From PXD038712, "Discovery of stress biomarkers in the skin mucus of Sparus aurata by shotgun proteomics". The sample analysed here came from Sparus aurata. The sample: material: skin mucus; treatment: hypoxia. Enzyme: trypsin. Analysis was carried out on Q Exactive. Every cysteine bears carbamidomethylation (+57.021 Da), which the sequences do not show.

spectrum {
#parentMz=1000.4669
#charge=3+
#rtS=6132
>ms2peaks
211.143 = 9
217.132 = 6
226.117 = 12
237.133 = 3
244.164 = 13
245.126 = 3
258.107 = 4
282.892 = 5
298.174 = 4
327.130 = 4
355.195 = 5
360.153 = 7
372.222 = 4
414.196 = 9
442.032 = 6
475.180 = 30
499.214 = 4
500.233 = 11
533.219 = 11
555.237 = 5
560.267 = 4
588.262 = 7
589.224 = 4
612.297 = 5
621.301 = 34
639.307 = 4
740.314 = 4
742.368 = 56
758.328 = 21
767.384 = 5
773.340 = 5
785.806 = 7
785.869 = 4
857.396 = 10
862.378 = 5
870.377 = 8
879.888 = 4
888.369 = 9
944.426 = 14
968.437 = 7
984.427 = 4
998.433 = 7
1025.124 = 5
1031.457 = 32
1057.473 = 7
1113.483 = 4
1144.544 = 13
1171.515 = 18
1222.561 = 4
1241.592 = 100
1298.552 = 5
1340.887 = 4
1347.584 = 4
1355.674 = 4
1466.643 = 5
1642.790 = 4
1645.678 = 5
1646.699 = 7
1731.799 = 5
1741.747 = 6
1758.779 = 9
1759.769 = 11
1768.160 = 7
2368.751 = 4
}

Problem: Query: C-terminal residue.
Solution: Lysine, symbol K.

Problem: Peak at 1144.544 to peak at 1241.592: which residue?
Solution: Gap of 97.048 observed, consistent with residue mass 97.053 for proline (P).

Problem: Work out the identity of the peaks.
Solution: 244.164 -> y2 +PK; 372.222 -> y3 +Q; 742.368 -> y7; 857.396 -> y8 +D; 944.426 -> y9 +S; 1031.457 -> y10 +S; 1144.544 -> y11 +L; 1241.592 -> y12 +P; 621.301 -> y12^2; 1731.799 -> y16; 533.219 -> b5; 758.328 -> b7 +PQ; 1057.473 -> b10 +PTT; 1171.515 -> b11 +N; 1645.678 -> b15; 1758.779 -> b16 +I; 879.888 -> b16^2; 355.195 -> y3-NH3; 612.297 -> y12-H2O^2; 258.107 -> b5-H2O^2; 740.314 -> b7-H2O; 1741.747 -> b16-NH3; 211.143 -> int IP; 217.132 -> int PF-CO; 226.117 -> int PQ; 245.126 -> int PF; 298.174 -> int PLS; 360.153 -> int PFD; 414.196 -> int PTTN; 475.180 -> int PFDD; 499.214 -> int PSADQ; 500.233 -> int PLSSD; 588.262 -> int PFDDI; 639.307 -> int PQPTTN; 1759.769 -> b16+i

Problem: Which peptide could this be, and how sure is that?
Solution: SDSKDPQPTTNPFDDIPLSSDPSADQPK, 99%

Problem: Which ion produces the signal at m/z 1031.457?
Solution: What appears at m/z 1031.457 is y10, namely the last 10 residues (SSDPSADQPK), charge 1+.